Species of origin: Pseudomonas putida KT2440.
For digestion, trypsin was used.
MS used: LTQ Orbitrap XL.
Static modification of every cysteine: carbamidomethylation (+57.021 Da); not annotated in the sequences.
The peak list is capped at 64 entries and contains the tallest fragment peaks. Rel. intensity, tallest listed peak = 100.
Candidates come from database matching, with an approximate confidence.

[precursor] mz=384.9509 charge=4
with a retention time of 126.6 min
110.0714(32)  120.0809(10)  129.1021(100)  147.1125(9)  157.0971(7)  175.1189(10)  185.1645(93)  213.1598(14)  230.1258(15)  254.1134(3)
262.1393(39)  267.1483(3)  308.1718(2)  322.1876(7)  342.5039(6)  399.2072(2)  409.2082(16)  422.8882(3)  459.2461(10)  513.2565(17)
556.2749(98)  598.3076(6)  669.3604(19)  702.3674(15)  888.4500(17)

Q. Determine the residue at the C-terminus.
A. Arginine [R].

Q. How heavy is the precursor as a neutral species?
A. 1535.774 Da, where the mass equals 4 times (m/z − 1.00728).

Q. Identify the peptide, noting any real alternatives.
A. GVGGAGLHWSGVHFR
Confidence in the match: 0.99
Other contenders: none

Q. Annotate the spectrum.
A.
y1 +R 175.1189
y2 +F 322.1876
y3 +H 459.2461
y3^2 230.1258
y5^2 +GV 308.1718
y6 +S 702.3674
y7 +W 888.4500
y8^2 +H 513.2565
y8^3 342.5039
y10^2 +GL 598.3076
y10^3 399.2072
y11^3 +A 422.8882
b2 +GV 157.0971
b9-H2O^2 409.2082
a2 129.1021
immonium H 110.0714
immonium F 120.0809

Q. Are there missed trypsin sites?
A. No site was missed.

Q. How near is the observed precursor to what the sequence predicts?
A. With a calculated m/z of 384.9509, the error comes to -0.1 ppm.

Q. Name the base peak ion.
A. m/z 129.1021 corresponds to a2, i.e. the first 2 residues (GV), charge 1+, minus CO.